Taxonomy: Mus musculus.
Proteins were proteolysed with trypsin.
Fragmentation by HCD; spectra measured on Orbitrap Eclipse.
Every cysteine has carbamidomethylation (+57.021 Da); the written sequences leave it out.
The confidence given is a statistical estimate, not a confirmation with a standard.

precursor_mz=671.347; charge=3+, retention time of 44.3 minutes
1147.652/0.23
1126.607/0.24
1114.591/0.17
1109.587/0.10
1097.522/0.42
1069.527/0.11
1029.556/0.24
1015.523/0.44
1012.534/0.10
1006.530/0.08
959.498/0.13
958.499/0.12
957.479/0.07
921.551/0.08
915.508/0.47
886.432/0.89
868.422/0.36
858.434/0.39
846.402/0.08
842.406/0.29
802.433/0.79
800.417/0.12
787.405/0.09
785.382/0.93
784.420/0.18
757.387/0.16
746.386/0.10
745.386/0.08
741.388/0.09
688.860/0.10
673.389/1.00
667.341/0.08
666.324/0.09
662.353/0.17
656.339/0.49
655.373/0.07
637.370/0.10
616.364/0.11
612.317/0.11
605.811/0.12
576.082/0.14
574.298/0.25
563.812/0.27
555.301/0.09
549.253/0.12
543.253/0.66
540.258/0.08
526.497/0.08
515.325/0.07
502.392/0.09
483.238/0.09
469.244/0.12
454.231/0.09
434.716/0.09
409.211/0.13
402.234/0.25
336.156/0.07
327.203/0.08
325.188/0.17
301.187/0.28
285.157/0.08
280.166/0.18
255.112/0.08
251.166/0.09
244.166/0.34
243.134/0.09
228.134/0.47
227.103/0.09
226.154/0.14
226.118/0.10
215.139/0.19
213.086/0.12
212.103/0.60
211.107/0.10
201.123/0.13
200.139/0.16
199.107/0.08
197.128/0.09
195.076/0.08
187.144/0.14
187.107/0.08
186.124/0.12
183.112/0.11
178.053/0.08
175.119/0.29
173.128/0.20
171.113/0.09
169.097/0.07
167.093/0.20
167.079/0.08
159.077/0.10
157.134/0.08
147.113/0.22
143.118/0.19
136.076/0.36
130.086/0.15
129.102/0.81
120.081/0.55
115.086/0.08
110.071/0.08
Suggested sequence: (+27.99)-GSRVDIETPNLEGTLTGPK (55%); else GS(+27.99)RVDIETPNLEGTLTGPK (25%)
Same sequence; the site is what is uncertain.
Marked peaks (best match): y1-H2O (129.102), y1-NH3 (130.086), y1 (147.113), internal GT (159.077), internal TP-CO (171.113), internal TL-CO (187.144), internal TL-H2O (197.128), internal TP (199.107), internal NL-CO (200.139), internal PN (212.103), internal TL (215.139), y2-H2O (226.154), internal NL (228.134), internal IE (243.134), y2 (244.166), y3 (301.187), internal PNL (325.188), y4 (402.234), b8-H2O++ (434.716), internal PNLE (454.231), b9-H2O++ (483.238), y5 (515.325), b10-H2O++ (540.258), b5 (543.253), y11-NH3++ (555.301), y11++ (563.812), b11++ (605.811), y6 (616.364), y7-H2O (655.373), b6 (656.339), y7 (673.389), a7 (757.387), y8-H2O (784.420), b7 (785.382), y8 (802.433), a8 (858.434), b8-H2O (868.422), b8 (886.432), y9 (915.508), y10-NH3 (1012.534), y10 (1029.556), a10 (1069.527), b10 (1097.522), y11-NH3 (1109.587), y11 (1126.607)